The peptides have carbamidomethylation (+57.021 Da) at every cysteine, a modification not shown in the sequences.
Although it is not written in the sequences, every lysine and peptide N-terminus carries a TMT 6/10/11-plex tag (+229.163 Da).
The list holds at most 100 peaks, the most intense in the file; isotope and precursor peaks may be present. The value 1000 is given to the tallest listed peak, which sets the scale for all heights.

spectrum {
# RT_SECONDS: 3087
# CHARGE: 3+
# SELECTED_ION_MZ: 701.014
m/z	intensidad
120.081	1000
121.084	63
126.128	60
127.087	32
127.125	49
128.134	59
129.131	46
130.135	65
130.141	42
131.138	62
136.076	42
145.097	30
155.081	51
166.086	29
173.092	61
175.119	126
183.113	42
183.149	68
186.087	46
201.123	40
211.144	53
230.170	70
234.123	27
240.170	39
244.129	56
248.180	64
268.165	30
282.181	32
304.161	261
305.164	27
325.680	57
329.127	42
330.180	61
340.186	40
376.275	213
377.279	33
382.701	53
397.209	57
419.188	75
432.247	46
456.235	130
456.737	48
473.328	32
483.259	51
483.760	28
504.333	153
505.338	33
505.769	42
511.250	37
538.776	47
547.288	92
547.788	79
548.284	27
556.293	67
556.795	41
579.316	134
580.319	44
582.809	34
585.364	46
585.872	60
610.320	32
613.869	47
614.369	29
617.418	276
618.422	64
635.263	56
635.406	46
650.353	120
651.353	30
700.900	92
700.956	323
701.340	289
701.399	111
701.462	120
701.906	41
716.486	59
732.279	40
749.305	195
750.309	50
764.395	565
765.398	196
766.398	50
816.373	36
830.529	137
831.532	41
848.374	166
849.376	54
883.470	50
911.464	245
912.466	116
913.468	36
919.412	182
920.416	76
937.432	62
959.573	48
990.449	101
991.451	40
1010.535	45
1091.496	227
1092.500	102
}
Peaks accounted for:
120.081  imm. F
764.395  b_5
304.161  y_2
911.464  b_6
1091.496  y_10
765.398  b_5 13C
749.305  y_6
919.412  y_8
848.374  y_7
579.316  b_3
175.119  y_1
650.353  b_4
912.466  b_6 13C
1092.500  y_10 13C
990.449  y_9
920.416  y_8 13C
419.188  y_3
230.170  intact tag
130.135  tag reporter
121.084  imm. F 13C
131.138  tag reporter
173.092  int TA
126.128  tag reporter
128.134  tag reporter
244.129  int TAA
635.263  y_5
849.376  y_7 13C
155.081  int TA-H2O
766.398  b_5 13C2
750.309  y_6 13C
883.470  a_6
127.125  tag reporter
432.247  b_2
129.131  tag reporter
186.087  int AN
1010.535  b_7
580.319  b_3 13C
183.113  int VT-H2O
130.141  tag reporter
991.451  y_9 13C
732.279  y_6-NH3
201.123  int VT
913.468  b_6 13C2
145.097  int TA-CO
651.353  b_4 13C
305.164  y_2 13C
Peptide: MAFANFVTAAVNTDDER, probability 99%
Mods: only the fixed ones; Formula: C88[13C]4H142N23[15N]O30S; Monoisotopic mass: 2100.0149 Da; Bond coverage: 14 of 16; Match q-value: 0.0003; Precursor neutral mass: 2100.020 Da; Cleavage: one end was not made by the enzyme; Order taken from the database: M1-A2, T13-D14

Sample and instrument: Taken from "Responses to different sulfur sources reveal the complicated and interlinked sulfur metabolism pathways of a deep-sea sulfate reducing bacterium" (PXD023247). The origin of the sample is Oceanidesulfovibrio marinus. Conditions of this sample: run type: fraction series; strain: CS1; material: cells. Proteins were cut into peptides with trypsin. MS2 spectra: HCD, acquired on Q Exactive Plus.